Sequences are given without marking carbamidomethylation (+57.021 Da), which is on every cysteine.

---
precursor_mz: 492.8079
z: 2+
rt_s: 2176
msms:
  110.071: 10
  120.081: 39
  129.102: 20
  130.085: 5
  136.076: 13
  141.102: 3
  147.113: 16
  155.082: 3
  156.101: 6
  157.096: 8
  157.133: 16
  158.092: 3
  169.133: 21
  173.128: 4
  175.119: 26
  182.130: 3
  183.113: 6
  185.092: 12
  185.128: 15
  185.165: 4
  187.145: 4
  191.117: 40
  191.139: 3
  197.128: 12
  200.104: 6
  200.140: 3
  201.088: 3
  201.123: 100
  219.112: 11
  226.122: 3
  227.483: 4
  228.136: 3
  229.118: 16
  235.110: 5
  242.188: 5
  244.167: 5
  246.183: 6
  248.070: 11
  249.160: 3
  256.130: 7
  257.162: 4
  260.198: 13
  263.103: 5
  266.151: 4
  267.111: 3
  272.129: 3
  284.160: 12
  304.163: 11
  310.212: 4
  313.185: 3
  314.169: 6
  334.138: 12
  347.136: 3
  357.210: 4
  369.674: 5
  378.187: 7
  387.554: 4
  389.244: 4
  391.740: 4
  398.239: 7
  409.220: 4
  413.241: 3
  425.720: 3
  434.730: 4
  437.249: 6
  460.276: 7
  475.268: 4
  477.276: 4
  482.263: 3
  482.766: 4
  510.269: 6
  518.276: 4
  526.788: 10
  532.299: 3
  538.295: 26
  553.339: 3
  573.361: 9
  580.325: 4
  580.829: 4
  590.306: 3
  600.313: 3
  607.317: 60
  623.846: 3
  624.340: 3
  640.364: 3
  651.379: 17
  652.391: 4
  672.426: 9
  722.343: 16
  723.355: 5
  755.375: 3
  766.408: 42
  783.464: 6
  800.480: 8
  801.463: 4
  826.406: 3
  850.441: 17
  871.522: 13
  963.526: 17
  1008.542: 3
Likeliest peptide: LLQGIAELK
Confidence: 85%
Competing matches: LAELARRR (prob. 5%)
The fragments do not clearly separate these candidates.
Calculated mass: 983.6015 Da
Precursor mass error: -0.3 ppm
Matched intensity: 10%
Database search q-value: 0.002
Protein: Consortin, connexin sorting protein (CNST, E1BC04)
Position in protein: 707-715
Protein's organism: Bos taurus
Neutral mass: 983.601 Da
Order not fixed by the main ion series: L2-G4
What each peak is, taking the likeliest candidate: 129.102 y1-H2O; 147.113 y1; 260.198 y2; 871.522 y8; 573.361 y5; 460.276 y4; 130.085 y1-NH3; 242.188 y2-H2O; 389.244 y3
Further peaks fit a co-eluting peptide: DISPVLKDPTSFR, 3+, precursor 492.27. Ions: 175.119 y1; 229.118 b2; 409.220 y3; 510.269 y4; 607.317 y5; 722.343 y6; 850.441 y7; 963.526 y8

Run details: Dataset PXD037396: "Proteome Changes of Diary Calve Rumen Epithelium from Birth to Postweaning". The biological material was derived from Bos taurus. Sample conditions: strain: Holstein; material: rumen epithelium. Cleaved with trypsin. The measurements used Q Exactive HF as the mass spectrometer and HCD for fragmentation.